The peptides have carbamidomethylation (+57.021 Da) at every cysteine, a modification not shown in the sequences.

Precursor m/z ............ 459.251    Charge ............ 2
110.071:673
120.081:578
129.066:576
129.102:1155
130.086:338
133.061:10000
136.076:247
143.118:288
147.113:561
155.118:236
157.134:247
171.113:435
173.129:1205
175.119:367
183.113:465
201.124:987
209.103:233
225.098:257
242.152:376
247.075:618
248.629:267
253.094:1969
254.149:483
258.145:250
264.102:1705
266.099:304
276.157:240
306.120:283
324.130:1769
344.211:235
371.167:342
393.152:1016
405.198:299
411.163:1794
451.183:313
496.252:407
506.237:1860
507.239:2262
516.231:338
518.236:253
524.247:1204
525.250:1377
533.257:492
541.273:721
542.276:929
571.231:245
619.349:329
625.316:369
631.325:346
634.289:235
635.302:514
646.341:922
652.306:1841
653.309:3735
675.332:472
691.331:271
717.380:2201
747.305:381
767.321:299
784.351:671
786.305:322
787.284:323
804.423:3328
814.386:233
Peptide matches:
* LSALQEEK: near certain
Calculated mass: 916.4866 Da; Share of listed intensity explained: 18%; Bonds covered: 6 of 7; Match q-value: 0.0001; Species: Mus musculus; Measured neutral mass: 916.487 Da; Stretches of unproven order: L1-S2
Interpreted peaks:
110.071:673 [?]
120.081:578 [?]
129.066:576 [?]
129.102:1155 [y1-H2O]
130.086:338 [y1-NH3]
133.061:10000 [?]
136.076:247 [?]
143.118:288 [?]
147.113:561 [y1]
155.118:236 [?]
157.134:247 [?]
171.113:435 [?]
173.129:1205 [a2]
175.119:367 [?]
183.113:465 [b2-H2O]
201.124:987 [b2]
209.103:233 [?]
225.098:257 [?]
242.152:376 [?]
247.075:618 [?]
248.629:267 [?]
253.094:1969 [?]
254.149:483 [b3-H2O]
258.145:250 [y2-H2O]
264.102:1705 [?]
266.099:304 [?]
276.157:240 [y2]
306.120:283 [?]
324.130:1769 [?]
344.211:235 [?]
371.167:342 [?]
393.152:1016 [?]
405.198:299 [y3]
411.163:1794 [?]
451.183:313 [?]
496.252:407 [?]
506.237:1860 [?]
507.239:2262 [?]
516.231:338 [y4-NH3]
518.236:253 [?]
524.247:1204 [?]
525.250:1377 [?]
533.257:492 [y4]
541.273:721 [?]
542.276:929 [?]
571.231:245 [?]
619.349:329 [?]
625.316:369 [b6-NH3]
631.325:346 [?]
634.289:235 [?]
635.302:514 [?]
646.341:922 [y5]
652.306:1841 [?]
653.309:3735 [?]
675.332:472 [?]
691.331:271 [?]
717.380:2201 [y6]
747.305:381 [?]
767.321:299 [?]
784.351:671 [?]
786.305:322 [?]
787.284:323 [?]
804.423:3328 [?]
814.386:233 [?]

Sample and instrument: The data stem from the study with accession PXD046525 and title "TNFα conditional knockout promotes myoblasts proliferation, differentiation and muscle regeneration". Material from Mus musculus was analysed. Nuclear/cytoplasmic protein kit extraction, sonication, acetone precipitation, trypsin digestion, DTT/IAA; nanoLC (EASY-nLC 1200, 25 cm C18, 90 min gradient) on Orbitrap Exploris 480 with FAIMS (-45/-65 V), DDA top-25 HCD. Experimental condition: material: primary myoblasts; genotype: floxed control (Tnf flox); time: 2 days differentiation; extract: nuclear protein fraction. Enzyme: trypsin. MS instrument: Orbitrap Exploris 480 | fragmentation: HCD.